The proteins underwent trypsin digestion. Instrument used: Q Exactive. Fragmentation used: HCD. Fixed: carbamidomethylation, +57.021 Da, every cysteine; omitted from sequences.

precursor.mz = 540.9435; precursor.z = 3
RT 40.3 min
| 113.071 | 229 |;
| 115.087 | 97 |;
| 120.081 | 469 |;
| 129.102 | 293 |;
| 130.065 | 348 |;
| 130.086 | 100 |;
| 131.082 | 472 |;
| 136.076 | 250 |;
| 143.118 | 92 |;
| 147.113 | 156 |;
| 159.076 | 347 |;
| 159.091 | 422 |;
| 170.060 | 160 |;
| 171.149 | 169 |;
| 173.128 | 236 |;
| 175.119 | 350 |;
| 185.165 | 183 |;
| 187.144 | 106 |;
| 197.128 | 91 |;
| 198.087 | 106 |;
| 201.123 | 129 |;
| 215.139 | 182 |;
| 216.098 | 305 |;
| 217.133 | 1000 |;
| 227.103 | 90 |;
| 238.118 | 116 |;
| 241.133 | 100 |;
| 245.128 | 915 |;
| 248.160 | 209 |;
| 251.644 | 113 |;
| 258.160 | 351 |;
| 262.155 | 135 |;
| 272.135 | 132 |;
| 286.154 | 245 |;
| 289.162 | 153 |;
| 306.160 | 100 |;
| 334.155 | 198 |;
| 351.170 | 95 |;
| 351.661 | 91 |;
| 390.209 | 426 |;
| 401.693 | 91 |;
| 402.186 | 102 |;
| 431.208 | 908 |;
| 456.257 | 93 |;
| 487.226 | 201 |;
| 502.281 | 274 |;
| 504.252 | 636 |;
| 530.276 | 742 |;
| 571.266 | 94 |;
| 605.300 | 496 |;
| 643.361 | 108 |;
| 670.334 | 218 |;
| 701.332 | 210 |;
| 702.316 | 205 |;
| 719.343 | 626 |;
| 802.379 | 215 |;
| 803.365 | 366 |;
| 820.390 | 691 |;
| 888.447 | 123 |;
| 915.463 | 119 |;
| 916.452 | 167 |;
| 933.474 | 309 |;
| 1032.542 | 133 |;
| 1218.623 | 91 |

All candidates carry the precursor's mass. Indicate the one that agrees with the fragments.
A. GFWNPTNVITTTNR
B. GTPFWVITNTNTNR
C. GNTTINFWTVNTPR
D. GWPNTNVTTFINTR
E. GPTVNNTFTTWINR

Selected: B, GTPFWVITNTNTNR. Matched b and y fragment ions: 3 for A, 11 for B, 1 for C, 2 for D and 2 for E.

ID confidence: 0.99
Marked peaks:
120.081  Imm-F
131.082  a2
159.076  b2
159.091  Imm-W
175.119  y1
187.144  int(IT-CO)
197.128  int(IT-H2O)
198.087  int(TN-H2O)
215.139  int(IT)
216.098  int(TN)
217.133  int(PF-CO)
238.118  b3-H2O
245.128  int(PF)
258.160  int(WV-CO)
272.135  y2-NH3
286.154  int(WV)
289.162  y2
306.160  int(FW-CO)
334.155  int(FW)
351.170  y6-H2O++
351.661  y6-NH3++
390.209  y3
401.693  y7-H2O++
402.186  y7-NH3++
431.208  int(PFW)
487.226  y4-NH3
504.252  y4
530.276  int(PFWV)
571.266  b5-H2O
605.300  y5
643.361  int(PFWVI)
670.334  b6-H2O
701.332  y6-H2O
702.316  y6-NH3
719.343  y6
802.379  y7-H2O
803.365  y7-NH3
820.390  y7
915.463  y8-H2O
916.452  y8-NH3
933.474  y8
1032.542  y9
1218.623  y10